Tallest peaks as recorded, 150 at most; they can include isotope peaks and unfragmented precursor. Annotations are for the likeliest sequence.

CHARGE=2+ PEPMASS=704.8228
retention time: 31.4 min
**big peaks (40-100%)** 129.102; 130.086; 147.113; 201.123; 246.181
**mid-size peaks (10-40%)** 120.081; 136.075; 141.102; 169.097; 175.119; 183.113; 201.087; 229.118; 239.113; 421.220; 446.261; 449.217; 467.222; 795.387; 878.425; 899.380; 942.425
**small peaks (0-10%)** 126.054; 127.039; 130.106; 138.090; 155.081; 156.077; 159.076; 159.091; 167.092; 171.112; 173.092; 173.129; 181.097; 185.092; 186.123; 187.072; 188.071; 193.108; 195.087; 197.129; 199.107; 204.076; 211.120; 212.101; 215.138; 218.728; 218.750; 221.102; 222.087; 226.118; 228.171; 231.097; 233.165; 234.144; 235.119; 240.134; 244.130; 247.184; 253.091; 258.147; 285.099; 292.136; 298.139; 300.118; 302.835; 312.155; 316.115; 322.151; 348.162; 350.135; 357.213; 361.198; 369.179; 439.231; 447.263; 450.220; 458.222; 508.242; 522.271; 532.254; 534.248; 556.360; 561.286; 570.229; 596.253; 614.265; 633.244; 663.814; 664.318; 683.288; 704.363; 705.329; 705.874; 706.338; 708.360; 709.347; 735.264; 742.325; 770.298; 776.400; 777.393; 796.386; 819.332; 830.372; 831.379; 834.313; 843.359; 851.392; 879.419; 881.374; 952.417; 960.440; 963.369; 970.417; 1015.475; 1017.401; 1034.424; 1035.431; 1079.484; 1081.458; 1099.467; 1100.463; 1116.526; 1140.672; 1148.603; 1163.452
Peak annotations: y1 +K at 147.113, y2 +V at 246.181, y4 +AE at 446.261, y5 +D at 561.286, y6 +F at 708.360, y7 +S at 795.387, y8 +M[Oxidation] at 942.425, y9 +H at 1079.484, b2 +EV at 229.118, b4 +TH at 467.222, b5 +M[Oxidation] at 614.265, b9 at 1034.424, b10 +E at 1163.452, y1-H2O at 129.102, y1-NH3 at 130.086, y2-H2O at 228.171, y3-H2O at 357.213, y8-CH4SO at 878.425, y10-CH4SO at 1116.526, b3-H2O at 312.155, b4-H2O at 449.217, b5-H2O at 596.253, b6-H2O at 683.288, b10-CH4SO at 1099.467, a2 at 201.123, a4 at 439.231, DAE internal at 316.115, SFD internal at 350.135, imm. F at 120.081, y1-H2O iso1 at 130.106, y2 iso1 at 247.184, y4 iso1 at 447.263, b4-H2O iso1 at 450.220, y7 iso1 at 796.386, b9 iso1 at 1035.431, b10-CH4SO iso1 at 1100.463
Interpretation: EVTHM[Oxidation]SFDAEVK (99%)
Formula: C60H93N15O22S; Calculated monoisotopic mass: 1407.6340 Da; Precursor error: -2.1 ppm; Matched intensity: 50%; Bonds covered: 10 of 11; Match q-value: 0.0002

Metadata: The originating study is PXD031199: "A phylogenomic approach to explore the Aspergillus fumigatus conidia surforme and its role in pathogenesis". Sample conditions: material: conidial surface peptides (trypsin shaving); medium: potato dextrose agar. Digestion: trypsin. Acquisition was done on Q Exactive HF.